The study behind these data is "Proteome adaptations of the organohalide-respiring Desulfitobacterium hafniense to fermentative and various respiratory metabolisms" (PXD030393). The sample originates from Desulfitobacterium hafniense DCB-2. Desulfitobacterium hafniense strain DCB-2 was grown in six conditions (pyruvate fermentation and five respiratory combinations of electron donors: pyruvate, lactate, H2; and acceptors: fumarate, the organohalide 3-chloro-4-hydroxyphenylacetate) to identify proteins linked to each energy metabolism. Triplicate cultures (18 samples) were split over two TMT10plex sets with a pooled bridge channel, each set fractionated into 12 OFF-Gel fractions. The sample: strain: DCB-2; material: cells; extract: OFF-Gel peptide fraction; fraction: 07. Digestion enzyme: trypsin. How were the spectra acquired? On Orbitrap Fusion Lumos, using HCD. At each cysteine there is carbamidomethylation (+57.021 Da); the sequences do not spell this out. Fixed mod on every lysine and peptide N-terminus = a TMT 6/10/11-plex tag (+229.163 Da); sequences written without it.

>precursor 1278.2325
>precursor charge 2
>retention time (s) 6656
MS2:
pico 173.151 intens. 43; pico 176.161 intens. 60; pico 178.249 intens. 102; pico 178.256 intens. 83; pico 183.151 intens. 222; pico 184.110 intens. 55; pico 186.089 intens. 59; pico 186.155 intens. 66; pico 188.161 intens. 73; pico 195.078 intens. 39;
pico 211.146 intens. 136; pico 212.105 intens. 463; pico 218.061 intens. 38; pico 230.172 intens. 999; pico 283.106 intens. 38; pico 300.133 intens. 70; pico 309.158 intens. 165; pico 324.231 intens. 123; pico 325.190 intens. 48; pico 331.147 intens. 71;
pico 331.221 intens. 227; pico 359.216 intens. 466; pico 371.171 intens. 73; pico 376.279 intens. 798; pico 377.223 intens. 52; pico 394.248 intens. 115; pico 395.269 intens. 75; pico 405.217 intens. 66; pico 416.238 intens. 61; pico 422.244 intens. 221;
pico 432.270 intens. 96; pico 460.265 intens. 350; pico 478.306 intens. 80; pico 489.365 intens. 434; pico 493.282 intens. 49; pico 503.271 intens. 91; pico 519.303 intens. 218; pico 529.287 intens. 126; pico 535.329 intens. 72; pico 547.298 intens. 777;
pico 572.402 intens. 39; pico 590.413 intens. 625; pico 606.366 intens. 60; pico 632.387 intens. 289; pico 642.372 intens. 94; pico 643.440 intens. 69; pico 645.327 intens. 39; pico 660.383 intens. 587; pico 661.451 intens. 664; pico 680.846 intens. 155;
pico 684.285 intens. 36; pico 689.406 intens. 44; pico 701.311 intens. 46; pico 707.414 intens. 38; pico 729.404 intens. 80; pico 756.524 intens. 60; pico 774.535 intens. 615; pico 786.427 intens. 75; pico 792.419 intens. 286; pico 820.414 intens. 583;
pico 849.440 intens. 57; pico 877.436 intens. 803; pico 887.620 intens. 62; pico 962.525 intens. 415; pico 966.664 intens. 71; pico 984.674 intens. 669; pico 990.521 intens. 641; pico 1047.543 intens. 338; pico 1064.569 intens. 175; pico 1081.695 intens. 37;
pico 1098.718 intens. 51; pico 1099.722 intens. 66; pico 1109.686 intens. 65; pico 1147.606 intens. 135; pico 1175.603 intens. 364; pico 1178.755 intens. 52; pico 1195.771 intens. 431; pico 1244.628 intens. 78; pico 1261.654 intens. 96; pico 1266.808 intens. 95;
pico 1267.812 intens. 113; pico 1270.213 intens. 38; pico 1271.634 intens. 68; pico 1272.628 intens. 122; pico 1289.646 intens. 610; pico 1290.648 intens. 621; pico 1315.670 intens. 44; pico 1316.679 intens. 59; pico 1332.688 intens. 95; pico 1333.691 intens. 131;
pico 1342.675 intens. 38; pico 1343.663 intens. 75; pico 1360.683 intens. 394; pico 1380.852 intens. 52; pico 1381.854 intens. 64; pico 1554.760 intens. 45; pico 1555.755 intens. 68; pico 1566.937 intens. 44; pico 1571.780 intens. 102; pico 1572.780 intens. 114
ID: ETSLCGLGQNAPNPILATLK
Probability: 99%
Modified residues: only the fixed ones
Molecular formula: C106[13C]8H193N27[15N]2O34S
Monoisotopic mass: 2554.4195 Da
Precursor error: +12.1 ppm
Share of listed intensity explained: 90%
Bonds covered: 19 of 19
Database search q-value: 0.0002
Source protein: NADH dehydrogenase (Quinone) (Dhaf_1397, B8FNS8)
Position in protein: 497-516
Measured neutral mass: 2554.450 Da
Order not fixed by the main ion series: none
Explained peaks: PI-CO internal at 183.151, PN-CO internal at 184.110, GQ internal at 186.089, PI internal at 211.146, PN internal at 212.105, CG internal at 218.061, tag ion at 230.172, GQN internal at 300.133, PNP internal at 309.158, PIL internal at 324.231, NPI internal at 325.190, LCG internal at 331.147, a1+ at 331.221, b1+ at 359.216, GQNA internal at 371.171, y1+ at 376.279, PILA internal at 395.269, PNPI internal at 422.244, a2+ at 432.270, b2+ at 460.265, y2+ at 489.365, a3+ at 519.303, b3-H2O+ at 529.287, PNPIL internal at 535.329, b3+ at 547.298, y3-H2O+ at 572.402, y3+ at 590.413, PNPILA internal at 606.366, a4+ at 632.387, b4-H2O+ at 642.372, y4-H2O+ at 643.440, b4+ at 660.383, y4+ at 661.451, y5-H2O+ at 756.524, y5+ at 774.535, a5+ at 792.419, b5+ at 820.414, a6+ at 849.440, b6+ at 877.436, y6+ at 887.620, a7+ at 962.525, y7-H2O+ at 966.664, y7+ at 984.674, b7+ at 990.521, b8+ at 1047.543, y8-NH3+ at 1081.695, y8+ at 1098.718, y8+ 13C at 1099.722, a9+ at 1147.606, b9+ at 1175.603, y9-NH3+ at 1178.755, y9+ at 1195.771, a10+ at 1261.654, y10+ at 1266.808, y10+ 13C at 1267.812, b10-H2O+ at 1271.634, b10-NH3+ at 1272.628, b10+ at 1289.646, b10+ 13C at 1290.648, a11+ at 1332.688, a11+ 13C at 1333.691, b11-H2O+ at 1342.675, b11-NH3+ at 1343.663, b11+ at 1360.683, y11+ at 1380.852, y11+ 13C at 1381.854, b13-NH3+ at 1554.760, b13-NH3+ 13C at 1555.755, b13+ at 1571.780, b13+ 13C at 1572.780